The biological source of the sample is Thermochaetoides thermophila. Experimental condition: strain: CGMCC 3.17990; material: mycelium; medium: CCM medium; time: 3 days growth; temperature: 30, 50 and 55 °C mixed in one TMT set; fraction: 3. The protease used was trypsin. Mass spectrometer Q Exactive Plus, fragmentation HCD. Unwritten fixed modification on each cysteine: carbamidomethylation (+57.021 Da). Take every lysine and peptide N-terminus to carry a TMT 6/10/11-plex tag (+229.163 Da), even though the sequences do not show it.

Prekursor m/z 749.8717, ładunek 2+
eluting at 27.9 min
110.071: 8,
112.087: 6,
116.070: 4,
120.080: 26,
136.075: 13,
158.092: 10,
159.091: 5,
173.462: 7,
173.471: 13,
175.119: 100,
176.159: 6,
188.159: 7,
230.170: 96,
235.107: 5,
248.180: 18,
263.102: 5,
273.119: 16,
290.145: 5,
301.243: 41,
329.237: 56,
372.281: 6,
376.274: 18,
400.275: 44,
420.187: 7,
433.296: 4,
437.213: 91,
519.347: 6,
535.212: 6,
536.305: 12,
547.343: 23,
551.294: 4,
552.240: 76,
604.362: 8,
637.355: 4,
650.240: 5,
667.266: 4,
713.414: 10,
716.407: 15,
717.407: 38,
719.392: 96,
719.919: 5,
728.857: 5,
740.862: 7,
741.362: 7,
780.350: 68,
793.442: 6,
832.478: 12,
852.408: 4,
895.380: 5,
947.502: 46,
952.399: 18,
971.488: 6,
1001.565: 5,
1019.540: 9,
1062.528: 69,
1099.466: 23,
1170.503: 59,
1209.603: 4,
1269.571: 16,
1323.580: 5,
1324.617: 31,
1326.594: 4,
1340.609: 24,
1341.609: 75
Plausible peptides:
1. VAFGDIDDFN(deam)R (prob. 0.99)
Molecular formula: C64[13C]4H100N15[15N]O22 | Theoretical neutral mass: 1497.7303 Da | Error: -0.9 ppm | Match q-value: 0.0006 | Taxon: Chaetomium thermophilum | Residues the ladder does not order: none
Matched peaks: y1 (175.12), y2 (290.15), y3 (437.21), y4 (552.24), y5 (667.27), y6 (780.35), y7 (895.38), y8 (952.40), y9 (1099.47), y10 (1170.50), b1 (329.24), b2 (400.28), b3 (547.34), b4 (604.36), b5 (719.39), b6 (832.48), b7 (947.50), b8 (1062.53), b9 (1209.60), b10 (1324.62), y1-NH3 (158.09), y2-NH3 (273.12), y3-NH3 (420.19), y4-NH3 (535.21), y5-NH3 (650.24), a1 (301.24), a2 (372.28), a3 (519.35), parent-H2O²⁺ (740.86), parent-NH3²⁺ (741.36), DF-CO internal (235.11), DF internal (263.10), imm. R-NH3 (112.09), imm. F (120.08), cleaved tag (230.17)